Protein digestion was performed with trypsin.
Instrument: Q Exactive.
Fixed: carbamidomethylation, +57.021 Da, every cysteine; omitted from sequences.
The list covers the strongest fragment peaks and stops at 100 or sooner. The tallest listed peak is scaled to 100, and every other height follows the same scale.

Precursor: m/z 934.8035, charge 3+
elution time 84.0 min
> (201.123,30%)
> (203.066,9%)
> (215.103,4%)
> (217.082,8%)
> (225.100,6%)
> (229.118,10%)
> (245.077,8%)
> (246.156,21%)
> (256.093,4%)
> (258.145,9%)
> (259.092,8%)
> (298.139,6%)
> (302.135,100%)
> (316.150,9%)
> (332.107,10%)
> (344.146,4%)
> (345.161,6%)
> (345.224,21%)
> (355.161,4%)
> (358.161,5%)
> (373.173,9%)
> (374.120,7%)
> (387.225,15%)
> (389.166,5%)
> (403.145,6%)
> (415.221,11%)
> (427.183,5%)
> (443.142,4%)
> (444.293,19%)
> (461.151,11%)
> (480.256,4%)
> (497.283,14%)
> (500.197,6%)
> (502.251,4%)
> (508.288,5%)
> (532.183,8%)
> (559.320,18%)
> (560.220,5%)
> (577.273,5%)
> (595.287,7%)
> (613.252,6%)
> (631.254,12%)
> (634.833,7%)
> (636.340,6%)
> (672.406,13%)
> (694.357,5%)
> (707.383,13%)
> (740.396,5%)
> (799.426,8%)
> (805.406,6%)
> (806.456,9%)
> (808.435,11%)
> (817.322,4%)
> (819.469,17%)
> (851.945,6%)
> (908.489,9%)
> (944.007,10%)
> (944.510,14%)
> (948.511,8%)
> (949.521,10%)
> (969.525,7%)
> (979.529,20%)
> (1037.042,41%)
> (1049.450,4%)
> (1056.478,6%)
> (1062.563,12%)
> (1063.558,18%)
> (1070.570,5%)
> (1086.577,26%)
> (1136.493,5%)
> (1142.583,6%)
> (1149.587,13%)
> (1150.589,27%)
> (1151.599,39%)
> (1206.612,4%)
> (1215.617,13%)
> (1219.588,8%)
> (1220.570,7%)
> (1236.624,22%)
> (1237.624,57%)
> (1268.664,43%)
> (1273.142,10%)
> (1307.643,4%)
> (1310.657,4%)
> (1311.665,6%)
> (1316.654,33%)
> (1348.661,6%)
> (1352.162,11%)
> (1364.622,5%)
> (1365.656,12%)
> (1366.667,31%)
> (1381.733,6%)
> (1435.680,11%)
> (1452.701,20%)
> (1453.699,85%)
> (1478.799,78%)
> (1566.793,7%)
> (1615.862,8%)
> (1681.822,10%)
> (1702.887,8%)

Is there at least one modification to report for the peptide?
No reportable modification.

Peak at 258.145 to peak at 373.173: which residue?
Subtraction gives 115.028, which matches the residue mass of aspartate (D) (115.027).

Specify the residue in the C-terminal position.
Arginine [R].

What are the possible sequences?
VASDEEVDAALSHPLPTTYVAQSFVR
Match confidence: confident

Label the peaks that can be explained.
y4 508.288
y5 +Q 636.340
y6 +A 707.383
y7 +V 806.456
y8 +Y 969.525
y9 +T 1070.570
y11 +PT 1268.664
y11^2+ 634.833
y12 +L 1381.733
y13 +P 1478.799
y14 +H 1615.862
y14^2+ 808.435
y15 +S 1702.887
y15^2+ 851.945
y16^2+ +L 908.489
y17^2+ +A 944.007
y18^2+ +A 979.529
y19^2+ +D 1037.042
y20^2+ +V 1086.577
y22^2+ +EE 1215.617
y23^2+ +D 1273.142
y24^2+ +S 1316.654
y25^2+ +A 1352.162
b3 +VAS 258.145
b4 +D 373.173
b6 +EE 631.254
y14-H2O^2+ 799.426
y21-NH3^2+ 1142.583
y22-H2O^2+ 1206.612
y24-H2O^2+ 1307.643
b4-H2O 355.161
b6-H2O 613.252
internal SDE 332.107
internal EVD 344.146
internal EEV 358.161
internal DEE 374.120
internal ASDE 403.145
internal SDEE 461.151
y17^2+ 13C 944.510
Apparently also in the isolation window: SVDISESSNEFLDVVAR (2+), giving y2 246.156, b3 302.135, y3 345.224, b4 415.221, y4 444.293, b5 502.251, y5 559.320, y6 672.406, y7 819.469, y8 948.511, y9 1062.563, y10 1149.587, y11 1236.624, y12 1365.656, y13 1452.701